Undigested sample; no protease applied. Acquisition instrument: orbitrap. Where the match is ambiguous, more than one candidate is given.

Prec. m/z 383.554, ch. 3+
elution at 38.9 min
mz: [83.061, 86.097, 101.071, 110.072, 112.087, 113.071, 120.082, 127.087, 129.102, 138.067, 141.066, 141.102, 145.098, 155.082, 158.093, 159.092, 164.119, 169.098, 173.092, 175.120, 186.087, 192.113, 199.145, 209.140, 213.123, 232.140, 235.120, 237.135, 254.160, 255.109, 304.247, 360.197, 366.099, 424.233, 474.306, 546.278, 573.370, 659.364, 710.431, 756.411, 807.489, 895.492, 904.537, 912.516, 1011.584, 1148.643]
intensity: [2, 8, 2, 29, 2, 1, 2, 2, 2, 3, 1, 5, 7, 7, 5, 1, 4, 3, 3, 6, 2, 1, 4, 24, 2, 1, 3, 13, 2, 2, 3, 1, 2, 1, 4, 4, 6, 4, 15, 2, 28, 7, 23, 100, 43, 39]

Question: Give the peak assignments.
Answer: 86.097: Imm-L/I, 101.071: Imm-Q, 110.072: Imm-H, 112.087: Imm-R-NH3, 158.093: y1-NH3, 159.092: Imm-W, 175.120: y1, 186.087: QG internal, 209.140: a2, 232.140: y2, 237.135: b2, 254.160: PR internal, 360.197: y3, 546.278: y4, 659.364: y5, 895.492: y7-NH3, 912.516: y7, 1011.584: y8, 1148.643: p

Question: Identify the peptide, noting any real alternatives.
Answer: HVPRIWQGR
Confidence in the match: 0.99
Also possible: none close

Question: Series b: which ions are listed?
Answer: b2.